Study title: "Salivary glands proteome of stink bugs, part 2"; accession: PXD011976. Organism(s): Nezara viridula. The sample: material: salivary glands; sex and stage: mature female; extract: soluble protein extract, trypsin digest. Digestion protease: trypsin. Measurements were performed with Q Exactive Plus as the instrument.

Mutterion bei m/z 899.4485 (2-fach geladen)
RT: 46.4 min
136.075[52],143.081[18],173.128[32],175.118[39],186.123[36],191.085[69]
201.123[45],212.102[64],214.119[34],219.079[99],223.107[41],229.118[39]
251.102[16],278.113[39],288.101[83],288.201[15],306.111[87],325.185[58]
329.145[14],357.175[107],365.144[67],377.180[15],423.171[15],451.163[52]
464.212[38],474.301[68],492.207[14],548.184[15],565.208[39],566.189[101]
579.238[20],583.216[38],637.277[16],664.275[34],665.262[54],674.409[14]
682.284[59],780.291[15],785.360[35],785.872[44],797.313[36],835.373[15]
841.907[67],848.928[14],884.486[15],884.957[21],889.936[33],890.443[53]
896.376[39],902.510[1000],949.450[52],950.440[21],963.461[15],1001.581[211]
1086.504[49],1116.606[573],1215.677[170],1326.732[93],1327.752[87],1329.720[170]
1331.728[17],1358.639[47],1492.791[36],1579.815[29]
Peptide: SMSYNVDVPMSISVIR
Estimated probability: 99%
Could also be: none
Modified residues: none
Elemental formula: C77H128N20O25S2
Theoretical neutral mass: 1796.8801 Da
Precursor mass error: +1.3 ppm
Intensity explained: 79%
Bond coverage: 11 of 15
Source protein: Aldehyde dehydrogenase domain-containing protein (NEZAVI_LOCUS14082, A0A9P0HQM2)
Position in protein: 586-601
Specificity: one end was not made by the enzyme
Fragment annotation:
136.075[52] "immonium Y",143.081[18] "none",173.128[32] "internal SI-CO",175.118[39] "y1",186.123[36] "internal NV-CO",191.085[69] "a2"
201.123[45] "internal SI",212.102[64] "none",214.119[34] "internal NV",219.079[99] "b2",223.107[41] "internal SY-CO",229.118[39] "none"
251.102[16] "internal SY",278.113[39] "a3",288.101[83] "b3-H2O",288.201[15] "y2",306.111[87] "b3",325.185[58] "none"
329.145[14] "internal NVD",357.175[107] "none",365.144[67] "internal SYN",377.180[15] "internal YNV",423.171[15] "none",451.163[52] "b4-H2O"
464.212[38] "internal SYNV",474.301[68] "y4",492.207[14] "internal YNVD",548.184[15] "none",565.208[39] "b5-H2O",566.189[101] "b5-NH3"
579.238[20] "none",583.216[38] "b5",637.277[16] "none",664.275[34] "b6-H2O",665.262[54] "b6-NH3",674.409[14] "y6"
682.284[59] "b6",780.291[15] "b7-NH3",785.360[35] "none",785.872[44] "none",797.313[36] "b7",835.373[15] "none"
841.907[67] "none",848.928[14] "none",884.486[15] "y8-H2O",884.957[21] "none",889.936[33] "none",890.443[53] "prec-H2O(2+)"
896.376[39] "b8",902.510[1000] "y8",949.450[52] "none",950.440[21] "none",963.461[15] "none",1001.581[211] "y9"
1086.504[49] "none",1116.606[573] "y10",1215.677[170] "y11",1326.732[93] "none",1327.752[87] "none",1329.720[170] "y12"
1331.728[17] "none",1358.639[47] "none",1492.791[36] "y13",1579.815[29] "y14"